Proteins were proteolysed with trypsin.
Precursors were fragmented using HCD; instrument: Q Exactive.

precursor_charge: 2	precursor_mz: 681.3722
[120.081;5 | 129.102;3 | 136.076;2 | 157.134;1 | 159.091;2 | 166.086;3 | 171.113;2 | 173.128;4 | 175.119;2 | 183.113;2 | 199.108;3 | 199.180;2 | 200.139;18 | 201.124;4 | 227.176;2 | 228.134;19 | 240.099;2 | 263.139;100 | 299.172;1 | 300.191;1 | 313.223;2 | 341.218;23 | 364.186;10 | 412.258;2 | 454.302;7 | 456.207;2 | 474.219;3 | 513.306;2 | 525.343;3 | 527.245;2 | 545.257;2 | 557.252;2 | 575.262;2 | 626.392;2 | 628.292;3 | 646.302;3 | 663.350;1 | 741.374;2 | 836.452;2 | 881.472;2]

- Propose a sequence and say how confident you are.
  {"NILIATGSEVTPF": "99%"}

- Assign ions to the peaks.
  166.09 y1
263.14 y2
364.19 y3
228.13 b2
341.22 b3
454.30 b4
525.34 b5
626.39 b6
881.47 b9-H2O
200.14 a2
313.22 a3
171.11 int TP-CO
173.13 int VT-CO
183.11 int VT-H2O
199.11 int TP
199.18 int IL-CO
201.12 int VT
227.18 int IL
120.08 imm F

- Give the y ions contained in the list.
  y1, y2 and y3.

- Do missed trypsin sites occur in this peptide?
  It has none.

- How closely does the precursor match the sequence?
  A theoretical m/z of 681.3692 puts the error at +4.4 ppm.